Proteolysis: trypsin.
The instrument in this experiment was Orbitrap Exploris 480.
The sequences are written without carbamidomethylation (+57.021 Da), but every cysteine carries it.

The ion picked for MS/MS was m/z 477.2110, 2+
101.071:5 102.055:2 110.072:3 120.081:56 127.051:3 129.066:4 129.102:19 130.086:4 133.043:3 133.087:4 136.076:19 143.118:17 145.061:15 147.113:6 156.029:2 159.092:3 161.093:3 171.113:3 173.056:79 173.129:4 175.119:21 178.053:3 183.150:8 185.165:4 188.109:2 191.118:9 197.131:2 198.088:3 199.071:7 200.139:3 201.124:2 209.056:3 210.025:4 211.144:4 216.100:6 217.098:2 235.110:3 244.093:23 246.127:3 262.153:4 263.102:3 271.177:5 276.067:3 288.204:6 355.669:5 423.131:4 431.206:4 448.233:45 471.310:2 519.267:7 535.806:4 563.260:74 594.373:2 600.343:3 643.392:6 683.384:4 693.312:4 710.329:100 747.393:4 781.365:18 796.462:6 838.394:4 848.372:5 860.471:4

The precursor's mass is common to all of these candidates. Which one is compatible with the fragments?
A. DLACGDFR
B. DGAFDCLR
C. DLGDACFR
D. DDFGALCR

B, DGAFDCLR.

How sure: 0.99
Labelled peaks: 101.071: int. GA-CO; 120.081: imm(F); 129.066: int. GA; 133.043: imm(C(cam)); 145.061: a2; 173.056: b2; 175.119: y1; 216.100: a3; 235.110: int. FD-CO; 244.093: b3; 263.102: int. FD; 271.177: y2-NH3; 276.067: int. DC; 288.204: y2; 355.669: y5 2+; 423.131: int. FDC; 431.206: y3-NH3; 448.233: y3; 563.260: y4; 710.329: y5; 781.365: y6; 838.394: y7